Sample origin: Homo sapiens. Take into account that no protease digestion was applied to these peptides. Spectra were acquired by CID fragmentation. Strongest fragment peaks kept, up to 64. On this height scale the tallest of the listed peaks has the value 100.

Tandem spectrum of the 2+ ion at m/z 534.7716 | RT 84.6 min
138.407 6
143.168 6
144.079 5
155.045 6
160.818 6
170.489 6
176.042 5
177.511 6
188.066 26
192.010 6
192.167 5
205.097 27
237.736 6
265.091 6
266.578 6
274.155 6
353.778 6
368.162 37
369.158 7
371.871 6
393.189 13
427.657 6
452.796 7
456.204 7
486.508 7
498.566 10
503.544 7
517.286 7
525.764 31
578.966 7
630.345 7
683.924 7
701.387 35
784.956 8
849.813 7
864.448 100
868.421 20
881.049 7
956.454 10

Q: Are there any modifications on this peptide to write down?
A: The answer is no.

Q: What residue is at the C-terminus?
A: Tryptophan, i.e. W.

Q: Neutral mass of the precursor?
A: M = (m/z − 1.00728) × 2 = 1067.529 Da.

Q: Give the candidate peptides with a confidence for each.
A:
* ISEKTAAYW	very likely

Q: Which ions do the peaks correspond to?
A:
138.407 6 ?
143.168 6 ?
144.079 5 ?
155.045 6 ?
160.818 6 ?
170.489 6 ?
176.042 5 ?
177.511 6 ?
188.066 26 ?
192.010 6 ?
192.167 5 ?
205.097 27 y(1)
237.736 6 ?
265.091 6 ?
266.578 6 ?
274.155 6 ?
353.778 6 ?
368.162 37 y(2)
369.158 7 ?
371.871 6 ?
393.189 13 ?
427.657 6 ?
452.796 7 ?
456.204 7 ?
486.508 7 ?
498.566 10 ?
503.544 7 ?
517.286 7 ?
525.764 31 parent-H2O++
578.966 7 ?
630.345 7 b(6)
683.924 7 ?
701.387 35 b(7)
784.956 8 ?
849.813 7 ?
864.448 100 b(8)
868.421 20 y(7)
881.049 7 ?
956.454 10 ?